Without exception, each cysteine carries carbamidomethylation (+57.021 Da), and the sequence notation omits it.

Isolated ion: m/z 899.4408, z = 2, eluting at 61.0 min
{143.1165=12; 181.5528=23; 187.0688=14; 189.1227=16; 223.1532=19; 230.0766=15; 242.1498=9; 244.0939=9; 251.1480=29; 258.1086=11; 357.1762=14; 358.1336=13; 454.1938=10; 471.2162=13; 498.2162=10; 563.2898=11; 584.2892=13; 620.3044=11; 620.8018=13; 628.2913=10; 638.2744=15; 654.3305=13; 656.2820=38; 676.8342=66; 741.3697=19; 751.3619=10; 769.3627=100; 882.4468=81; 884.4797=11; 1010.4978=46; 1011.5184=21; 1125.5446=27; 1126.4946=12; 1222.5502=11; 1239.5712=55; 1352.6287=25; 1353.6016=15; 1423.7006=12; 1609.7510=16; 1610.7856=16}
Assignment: HLSCSALLQDNIADAVA
Chance of being right: 99%
Also possible: n/a
Modified residues: only the fixed ones
Formula: C75H124N22O27S
Error: -3.1 ppm
Share of listed intensity explained: 81%
Bond coverage: 11 of 16
From protein: Lysozyme C (LYZ, P61626)
Neutral mass: 1796.867 Da
Order not shown by the fragments: H1-L2, S3-C4, S5-A6, D14-A15, V16-A17
Fragment ions: 187.0688 (int AD), 189.1227 (y2), 223.1532 (a2), 230.0766 (int DN), 242.1498 (y3-H2O), 244.0939 (int QD), 251.1480 (b2), 258.1086 (int ADA), 357.1762 (y4-H2O), 358.1336 (int QDN), 471.2162 (int LQDN), 498.2162 (b4), 620.3044 (b11++), 620.8018 (b11++ iso1), 638.2744 (b6-H2O), 656.2820 (b6), 676.8342 (b12++), 741.3697 (a7), 751.3619 (b7-H2O), 769.3627 (b7), 882.4468 (b8), 1010.4978 (b9), 1011.5184 (y10-H2O), 1125.5446 (b10), 1222.5502 (b11-NH3), 1239.5712 (b11), 1423.7006 (b13), 1609.7510 (b15)

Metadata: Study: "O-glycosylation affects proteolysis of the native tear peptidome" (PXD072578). Source organism: Homo sapiens. Sample details: material: tear fluid; extract: endogenous peptides (10 kDa filtrate). Undigested sample; no protease applied. Mass spectrometer Orbitrap Eclipse, fragmentation HCD.